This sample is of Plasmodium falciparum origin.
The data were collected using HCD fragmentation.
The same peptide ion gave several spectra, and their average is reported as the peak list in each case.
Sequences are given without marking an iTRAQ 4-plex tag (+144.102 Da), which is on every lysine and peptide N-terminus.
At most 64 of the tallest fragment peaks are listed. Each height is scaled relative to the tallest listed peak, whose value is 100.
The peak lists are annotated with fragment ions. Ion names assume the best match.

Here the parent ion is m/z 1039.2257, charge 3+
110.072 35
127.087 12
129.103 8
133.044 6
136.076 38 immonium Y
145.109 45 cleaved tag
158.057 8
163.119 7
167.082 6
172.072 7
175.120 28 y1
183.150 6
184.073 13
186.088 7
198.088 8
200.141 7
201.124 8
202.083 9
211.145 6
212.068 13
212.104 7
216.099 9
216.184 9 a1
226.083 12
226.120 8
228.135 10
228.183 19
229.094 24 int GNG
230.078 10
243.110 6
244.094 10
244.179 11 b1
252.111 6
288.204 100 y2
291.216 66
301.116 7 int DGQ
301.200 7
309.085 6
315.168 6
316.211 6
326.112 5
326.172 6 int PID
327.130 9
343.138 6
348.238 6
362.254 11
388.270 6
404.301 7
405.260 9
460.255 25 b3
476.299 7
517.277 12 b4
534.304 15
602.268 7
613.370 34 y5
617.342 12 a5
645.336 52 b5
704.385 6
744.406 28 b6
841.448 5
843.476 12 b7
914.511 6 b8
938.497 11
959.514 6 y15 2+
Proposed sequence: VTDGQVVAIGNGIYDENNQKVPIDLR [90%]
Formula: C130[13C]6H223N37[15N]2O44
Matched intensity: 49%
Backbone bonds with an ion: 11 of 25
Order taken from the database: T2-D3, I9-N11, G12-V21, P22-D24